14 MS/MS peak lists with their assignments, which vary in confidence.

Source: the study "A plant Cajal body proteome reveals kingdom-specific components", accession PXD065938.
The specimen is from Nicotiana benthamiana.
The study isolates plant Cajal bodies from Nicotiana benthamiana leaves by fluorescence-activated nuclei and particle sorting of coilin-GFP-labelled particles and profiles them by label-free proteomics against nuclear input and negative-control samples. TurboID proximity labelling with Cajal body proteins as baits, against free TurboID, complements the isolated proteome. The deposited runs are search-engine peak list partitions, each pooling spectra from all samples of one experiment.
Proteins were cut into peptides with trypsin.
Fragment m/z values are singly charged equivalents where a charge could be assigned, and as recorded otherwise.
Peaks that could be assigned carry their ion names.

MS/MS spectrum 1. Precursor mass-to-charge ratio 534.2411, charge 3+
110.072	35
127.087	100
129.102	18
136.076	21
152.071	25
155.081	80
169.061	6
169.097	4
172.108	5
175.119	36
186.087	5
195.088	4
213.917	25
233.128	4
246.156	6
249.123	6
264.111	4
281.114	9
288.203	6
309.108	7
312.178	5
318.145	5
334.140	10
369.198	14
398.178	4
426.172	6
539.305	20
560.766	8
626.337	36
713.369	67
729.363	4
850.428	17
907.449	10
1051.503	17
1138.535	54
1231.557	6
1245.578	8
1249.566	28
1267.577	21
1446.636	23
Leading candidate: not identified

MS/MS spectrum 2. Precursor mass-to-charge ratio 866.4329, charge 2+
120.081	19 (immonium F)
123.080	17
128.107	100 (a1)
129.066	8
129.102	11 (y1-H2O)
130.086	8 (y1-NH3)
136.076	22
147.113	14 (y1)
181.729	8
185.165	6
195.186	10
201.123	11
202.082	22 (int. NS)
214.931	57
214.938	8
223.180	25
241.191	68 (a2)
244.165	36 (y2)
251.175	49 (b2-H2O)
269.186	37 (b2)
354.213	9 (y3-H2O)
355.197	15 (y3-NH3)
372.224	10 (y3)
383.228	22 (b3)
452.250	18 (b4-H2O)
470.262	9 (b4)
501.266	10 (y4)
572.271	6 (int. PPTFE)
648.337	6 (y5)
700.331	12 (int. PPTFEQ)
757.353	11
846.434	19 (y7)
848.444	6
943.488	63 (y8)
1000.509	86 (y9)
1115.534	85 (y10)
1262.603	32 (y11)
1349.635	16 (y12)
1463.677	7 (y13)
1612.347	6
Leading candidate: (+42.01)-LLNSFDGPPTFEQPK, probability 0.80; or another sequence or form, probability 0.20

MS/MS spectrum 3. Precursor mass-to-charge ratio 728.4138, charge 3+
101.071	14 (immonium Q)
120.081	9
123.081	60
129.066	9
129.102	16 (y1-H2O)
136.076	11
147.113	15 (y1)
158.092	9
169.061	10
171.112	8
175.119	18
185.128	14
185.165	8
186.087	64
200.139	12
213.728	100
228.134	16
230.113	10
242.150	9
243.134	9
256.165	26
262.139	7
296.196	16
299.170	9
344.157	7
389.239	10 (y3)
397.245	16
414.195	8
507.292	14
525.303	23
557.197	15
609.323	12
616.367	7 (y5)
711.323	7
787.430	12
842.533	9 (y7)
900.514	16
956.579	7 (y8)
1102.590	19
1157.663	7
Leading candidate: KVSQERGQLEANLLQVLEK isolated at M+1, probability 0.85; or another sequence or form, probability 0.15
Modifications: none; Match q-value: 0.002

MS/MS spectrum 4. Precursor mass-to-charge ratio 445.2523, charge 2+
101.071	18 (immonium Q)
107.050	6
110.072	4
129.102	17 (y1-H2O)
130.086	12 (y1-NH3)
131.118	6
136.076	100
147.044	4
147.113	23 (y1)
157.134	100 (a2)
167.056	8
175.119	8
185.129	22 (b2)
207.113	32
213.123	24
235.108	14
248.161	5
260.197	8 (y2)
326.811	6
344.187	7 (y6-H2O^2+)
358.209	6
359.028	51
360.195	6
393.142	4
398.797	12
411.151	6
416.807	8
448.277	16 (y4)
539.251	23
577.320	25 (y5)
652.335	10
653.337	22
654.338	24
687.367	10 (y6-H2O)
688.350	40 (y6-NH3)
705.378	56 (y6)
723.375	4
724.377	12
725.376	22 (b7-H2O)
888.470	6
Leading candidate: ALQQ(+0.98)STLK, probability 0.99
Modifications: deamidation on Q4; Precursor mass error: -1.8 ppm; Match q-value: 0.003

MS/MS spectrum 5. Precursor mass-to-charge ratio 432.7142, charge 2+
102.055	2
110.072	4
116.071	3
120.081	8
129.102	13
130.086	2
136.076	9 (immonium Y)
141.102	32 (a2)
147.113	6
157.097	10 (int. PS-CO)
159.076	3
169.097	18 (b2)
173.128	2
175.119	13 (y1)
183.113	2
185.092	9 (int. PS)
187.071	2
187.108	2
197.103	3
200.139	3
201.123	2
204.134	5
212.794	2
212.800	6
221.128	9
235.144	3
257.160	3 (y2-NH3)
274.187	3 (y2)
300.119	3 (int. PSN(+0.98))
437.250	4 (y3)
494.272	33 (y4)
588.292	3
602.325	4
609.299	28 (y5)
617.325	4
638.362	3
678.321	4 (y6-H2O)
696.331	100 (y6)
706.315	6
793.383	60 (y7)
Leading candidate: APSN(+0.98)GYVR, probability 0.99
Modifications: deamidation on N4; Precursor mass error: +0.1 ppm; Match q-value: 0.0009

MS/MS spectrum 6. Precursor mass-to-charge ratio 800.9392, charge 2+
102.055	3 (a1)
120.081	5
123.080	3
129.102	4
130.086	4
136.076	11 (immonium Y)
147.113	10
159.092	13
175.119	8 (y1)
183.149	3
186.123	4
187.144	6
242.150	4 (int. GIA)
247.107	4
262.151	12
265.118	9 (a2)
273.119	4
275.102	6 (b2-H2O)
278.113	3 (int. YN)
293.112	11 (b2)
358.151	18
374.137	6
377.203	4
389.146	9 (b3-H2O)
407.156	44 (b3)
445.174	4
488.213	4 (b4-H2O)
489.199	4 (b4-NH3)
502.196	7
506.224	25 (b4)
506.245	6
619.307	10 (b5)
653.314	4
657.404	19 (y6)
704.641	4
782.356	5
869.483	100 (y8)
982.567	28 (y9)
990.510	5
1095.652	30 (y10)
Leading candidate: (+42.01)-SYNVLIPDQGIALR, probability 0.85; or another sequence or form, probability 0.15
Modifications: acetylation on the N-terminus; Precursor mass error: +1.1 ppm; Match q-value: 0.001

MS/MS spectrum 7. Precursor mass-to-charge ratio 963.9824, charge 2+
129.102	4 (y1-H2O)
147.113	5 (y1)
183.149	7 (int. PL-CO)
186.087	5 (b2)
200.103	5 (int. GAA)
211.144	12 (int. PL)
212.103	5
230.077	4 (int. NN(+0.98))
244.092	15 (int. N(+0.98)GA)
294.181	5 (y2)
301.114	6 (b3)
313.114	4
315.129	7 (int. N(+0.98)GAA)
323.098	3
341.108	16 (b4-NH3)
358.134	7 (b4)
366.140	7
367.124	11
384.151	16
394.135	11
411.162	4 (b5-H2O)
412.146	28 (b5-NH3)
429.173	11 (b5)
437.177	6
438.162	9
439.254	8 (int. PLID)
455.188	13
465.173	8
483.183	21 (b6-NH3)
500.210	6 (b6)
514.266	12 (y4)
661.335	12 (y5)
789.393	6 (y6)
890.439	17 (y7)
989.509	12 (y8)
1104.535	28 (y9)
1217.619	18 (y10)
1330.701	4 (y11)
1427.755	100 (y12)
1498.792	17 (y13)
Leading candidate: ANN(+0.98)GAAPLIDVTQFGYFK, probability 0.95
Modifications: deamidation on N3; Precursor mass error: -1.1 ppm; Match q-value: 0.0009

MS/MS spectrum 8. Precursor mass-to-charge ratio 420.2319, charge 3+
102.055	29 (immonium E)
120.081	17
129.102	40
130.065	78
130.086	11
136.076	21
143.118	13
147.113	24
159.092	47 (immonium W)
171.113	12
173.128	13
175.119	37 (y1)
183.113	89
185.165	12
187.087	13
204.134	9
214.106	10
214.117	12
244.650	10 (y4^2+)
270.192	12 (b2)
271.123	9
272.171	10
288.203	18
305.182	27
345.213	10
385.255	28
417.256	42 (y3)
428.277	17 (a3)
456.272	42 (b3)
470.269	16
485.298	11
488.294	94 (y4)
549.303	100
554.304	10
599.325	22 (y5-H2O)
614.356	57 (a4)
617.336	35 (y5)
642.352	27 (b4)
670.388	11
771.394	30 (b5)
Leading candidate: RIWWEAGK(+57.02)R, probability 0.75; or another sequence or form, probability 0.25

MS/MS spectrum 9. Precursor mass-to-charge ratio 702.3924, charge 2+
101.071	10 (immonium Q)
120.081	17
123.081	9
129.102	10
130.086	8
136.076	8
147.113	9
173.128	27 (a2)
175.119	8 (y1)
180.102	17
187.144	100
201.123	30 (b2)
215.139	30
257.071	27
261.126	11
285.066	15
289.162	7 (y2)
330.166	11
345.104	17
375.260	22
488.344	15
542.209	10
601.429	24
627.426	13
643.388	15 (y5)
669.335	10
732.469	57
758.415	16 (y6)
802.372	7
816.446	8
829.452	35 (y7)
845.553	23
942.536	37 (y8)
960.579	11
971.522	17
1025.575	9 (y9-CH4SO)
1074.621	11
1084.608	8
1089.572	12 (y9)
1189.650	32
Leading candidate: TVLM(+15.99)LADQLINR isolated at M+1, probability 0.99
Modifications: oxidation on M4; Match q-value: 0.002

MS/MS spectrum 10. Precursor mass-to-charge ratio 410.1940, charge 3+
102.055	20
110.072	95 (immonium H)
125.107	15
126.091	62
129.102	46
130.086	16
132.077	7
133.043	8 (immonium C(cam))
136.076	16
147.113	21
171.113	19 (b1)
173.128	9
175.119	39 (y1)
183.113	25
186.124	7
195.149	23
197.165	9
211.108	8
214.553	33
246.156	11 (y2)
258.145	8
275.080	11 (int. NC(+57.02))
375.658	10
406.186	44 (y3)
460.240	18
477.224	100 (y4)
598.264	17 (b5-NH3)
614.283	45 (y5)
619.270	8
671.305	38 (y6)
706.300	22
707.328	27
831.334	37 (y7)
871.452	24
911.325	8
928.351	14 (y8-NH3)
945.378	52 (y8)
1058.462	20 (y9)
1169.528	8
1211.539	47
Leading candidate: (+42.01)-KINC(+57.02)GHAC(+57.02)AR, probability 0.90
Modifications: acetylation on the N-terminus, carbamidomethylation on C4 and carbamidomethylation on C8; Precursor mass error: +0.1 ppm; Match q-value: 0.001

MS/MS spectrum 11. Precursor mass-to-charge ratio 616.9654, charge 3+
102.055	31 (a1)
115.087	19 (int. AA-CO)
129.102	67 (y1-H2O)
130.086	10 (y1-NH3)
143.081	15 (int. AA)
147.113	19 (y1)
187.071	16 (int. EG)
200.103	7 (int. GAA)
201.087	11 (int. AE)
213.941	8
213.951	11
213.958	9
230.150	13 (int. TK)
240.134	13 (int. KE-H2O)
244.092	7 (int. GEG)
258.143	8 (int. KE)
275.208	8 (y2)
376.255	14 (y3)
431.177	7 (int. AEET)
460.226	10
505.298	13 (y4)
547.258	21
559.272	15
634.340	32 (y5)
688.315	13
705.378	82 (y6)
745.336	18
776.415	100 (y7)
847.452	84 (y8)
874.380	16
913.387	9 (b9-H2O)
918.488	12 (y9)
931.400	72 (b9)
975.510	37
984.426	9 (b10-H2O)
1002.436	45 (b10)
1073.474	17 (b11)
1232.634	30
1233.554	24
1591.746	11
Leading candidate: ETKEEGEGAAAAAEETKK, probability 0.70; or another sequence or form, probability 0.30

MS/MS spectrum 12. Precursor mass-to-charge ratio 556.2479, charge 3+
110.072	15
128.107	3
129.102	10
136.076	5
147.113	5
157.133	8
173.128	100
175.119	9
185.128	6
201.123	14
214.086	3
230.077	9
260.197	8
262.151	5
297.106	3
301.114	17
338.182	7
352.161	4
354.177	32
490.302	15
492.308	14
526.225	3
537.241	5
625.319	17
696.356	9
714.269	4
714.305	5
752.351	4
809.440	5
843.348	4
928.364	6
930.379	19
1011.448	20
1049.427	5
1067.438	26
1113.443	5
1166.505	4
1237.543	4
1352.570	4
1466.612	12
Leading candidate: unknown

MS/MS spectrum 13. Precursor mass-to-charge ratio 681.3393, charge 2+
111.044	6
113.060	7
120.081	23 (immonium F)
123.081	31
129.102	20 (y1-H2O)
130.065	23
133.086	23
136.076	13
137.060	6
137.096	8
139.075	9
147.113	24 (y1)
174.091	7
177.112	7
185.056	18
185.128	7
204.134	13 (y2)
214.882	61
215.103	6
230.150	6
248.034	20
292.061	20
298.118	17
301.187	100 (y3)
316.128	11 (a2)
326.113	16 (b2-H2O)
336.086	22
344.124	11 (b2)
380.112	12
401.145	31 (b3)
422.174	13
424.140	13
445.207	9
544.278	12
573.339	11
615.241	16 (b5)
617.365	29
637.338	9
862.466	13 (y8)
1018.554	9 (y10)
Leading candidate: (+42.01)-DWGVDVFTVPGK, probability 0.85; or another sequence or form, probability 0.15
Modifications: acetylation on the N-terminus; Precursor mass error: -1.7 ppm; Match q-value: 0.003; Protein: Bifunctional ligase/repressor BirA (birA, P06709); Location: 45-56

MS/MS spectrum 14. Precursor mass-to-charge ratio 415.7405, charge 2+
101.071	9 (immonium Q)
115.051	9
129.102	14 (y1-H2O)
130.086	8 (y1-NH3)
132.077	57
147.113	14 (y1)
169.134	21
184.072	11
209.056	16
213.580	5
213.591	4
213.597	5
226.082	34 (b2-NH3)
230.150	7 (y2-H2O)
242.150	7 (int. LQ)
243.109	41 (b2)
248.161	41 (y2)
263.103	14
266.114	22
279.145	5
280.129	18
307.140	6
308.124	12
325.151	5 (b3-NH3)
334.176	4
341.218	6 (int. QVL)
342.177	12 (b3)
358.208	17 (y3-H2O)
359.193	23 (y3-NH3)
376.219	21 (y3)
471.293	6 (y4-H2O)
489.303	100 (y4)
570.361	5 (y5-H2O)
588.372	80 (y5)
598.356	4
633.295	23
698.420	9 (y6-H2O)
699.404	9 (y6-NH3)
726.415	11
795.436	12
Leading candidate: NQVLQTK, probability 0.99
Modifications: none; Precursor mass error: +0.8 ppm; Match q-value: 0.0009